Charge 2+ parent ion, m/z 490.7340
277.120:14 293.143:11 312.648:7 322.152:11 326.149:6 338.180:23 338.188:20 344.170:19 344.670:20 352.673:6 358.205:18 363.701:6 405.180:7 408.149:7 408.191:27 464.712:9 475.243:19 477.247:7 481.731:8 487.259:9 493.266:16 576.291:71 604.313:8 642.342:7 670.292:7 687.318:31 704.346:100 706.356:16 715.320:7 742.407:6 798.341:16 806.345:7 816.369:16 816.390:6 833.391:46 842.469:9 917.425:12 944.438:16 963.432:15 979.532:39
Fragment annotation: 277.120: b2, 338.180: y2, 344.170: y5-17^2+, 352.673: y5^2+, 405.180: b3, 408.191: y6-18^2+, 475.243: y3, 481.731: precursor-18^2+, 576.291: y4, 687.318: y5-17, 704.346: y5, 806.345: b6, 816.369: y6-17, 833.391: y6
Candidate: FEQTHYR [firm]
Intensity explained: 56%
Bond coverage: 6 of 6
Precursor neutral mass: 979.453 Da

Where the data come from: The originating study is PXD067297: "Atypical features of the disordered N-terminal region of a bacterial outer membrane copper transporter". Taxon: Caulobacter vibrioides NA1000. Conditions of this sample: strain: NA1000; medium: PYE. Cleavage enzyme: trypsin. The instrument used was timsTOF Pro.